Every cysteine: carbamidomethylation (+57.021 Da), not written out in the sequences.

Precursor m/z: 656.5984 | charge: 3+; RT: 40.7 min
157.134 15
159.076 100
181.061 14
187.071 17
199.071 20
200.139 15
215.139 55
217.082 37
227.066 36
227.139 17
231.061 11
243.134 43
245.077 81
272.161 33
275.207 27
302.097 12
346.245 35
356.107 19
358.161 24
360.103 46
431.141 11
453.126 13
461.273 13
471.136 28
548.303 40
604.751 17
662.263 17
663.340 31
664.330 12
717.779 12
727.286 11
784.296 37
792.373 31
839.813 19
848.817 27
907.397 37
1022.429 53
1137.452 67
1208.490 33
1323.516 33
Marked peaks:
  275.207 y_2+ +KK
  346.245 y_3+ +A
  461.273 y_4+ +D
  548.303 y_5+ +S
  792.373 y_7+ +ED
  907.397 y_8+ +D
  1022.429 y_9+ +D
  1137.452 y_10+ +D
  1208.490 y_11+ +A
  604.751 y_11++
  1323.516 y_12+ +D
  662.263 y_12++
  784.296 y_14++ +DE
  848.817 y_15++ +E
  159.076 b_2+ +SA
  272.161 b_3+ +L
  717.779 y_13-H2O++
  839.813 y_15-H2O++
  187.071 int(DA)
  200.139 int(AK)
  215.139 int(LE-CO)
  217.082 int(ED-CO)
  227.066 int(ED-H2O)
  231.061 int(DD)
  243.134 int(LE)
  245.077 int(ED)
  302.097 int(DAD)
  358.161 int(LED)
  360.103 int(DED)
  431.141 int(DEDA)
Proposed peptides: {"SALEDEDADDDEDSDAKK": 0.99}
PTMs: none
Elemental formula: C76H118N20O41
Theoretical neutral mass: 1966.7763 Da
Intensity explained: 85%
Bonds covered: 13 of 17
Protein: site-specific DNA-methyltransferase (adenine-specific) (hsdM, Q5LPW6)
Location: 635-652
Protein's organism: Ruegeria pomeroyi
Neutral mass: 1966.773 Da

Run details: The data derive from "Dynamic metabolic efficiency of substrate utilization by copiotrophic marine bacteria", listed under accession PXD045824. The study's record names Alteromonas macleodii and Ruegeria pomeroyi DSS-3. Digestion was done with trypsin. Measurements were performed with Orbitrap Fusion as the instrument.